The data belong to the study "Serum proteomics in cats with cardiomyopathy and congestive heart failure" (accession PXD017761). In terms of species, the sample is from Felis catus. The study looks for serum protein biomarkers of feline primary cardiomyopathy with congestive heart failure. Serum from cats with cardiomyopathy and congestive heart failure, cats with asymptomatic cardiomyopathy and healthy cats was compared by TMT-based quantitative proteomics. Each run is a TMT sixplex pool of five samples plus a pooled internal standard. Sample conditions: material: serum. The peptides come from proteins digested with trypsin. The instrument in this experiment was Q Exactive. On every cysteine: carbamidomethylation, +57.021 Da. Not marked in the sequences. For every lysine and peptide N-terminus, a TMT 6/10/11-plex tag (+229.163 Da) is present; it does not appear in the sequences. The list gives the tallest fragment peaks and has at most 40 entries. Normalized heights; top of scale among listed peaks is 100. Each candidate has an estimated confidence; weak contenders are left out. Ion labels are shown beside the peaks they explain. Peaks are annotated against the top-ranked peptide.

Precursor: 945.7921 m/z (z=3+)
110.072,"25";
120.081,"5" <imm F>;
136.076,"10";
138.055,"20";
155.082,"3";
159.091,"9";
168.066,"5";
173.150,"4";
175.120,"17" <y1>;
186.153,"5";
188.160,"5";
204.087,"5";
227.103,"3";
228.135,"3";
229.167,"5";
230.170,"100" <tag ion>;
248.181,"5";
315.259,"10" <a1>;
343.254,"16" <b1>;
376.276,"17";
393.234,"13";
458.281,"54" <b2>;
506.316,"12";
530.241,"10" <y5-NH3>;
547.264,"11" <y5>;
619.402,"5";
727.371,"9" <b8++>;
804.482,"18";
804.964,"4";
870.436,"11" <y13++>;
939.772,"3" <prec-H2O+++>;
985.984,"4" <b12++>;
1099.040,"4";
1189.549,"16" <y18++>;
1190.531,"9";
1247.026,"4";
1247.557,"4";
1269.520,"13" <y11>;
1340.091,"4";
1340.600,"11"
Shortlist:
1. IN[+0.9840]SCEFDKIFEQSCAPGSMR (confidence 0.85)
Chemical formula: C115[13C]8H193N29[15N]2O39S3
Calculated mass: 2834.3443 Da
Bonds covered: 8 of 19
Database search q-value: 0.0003
Species: Felis catus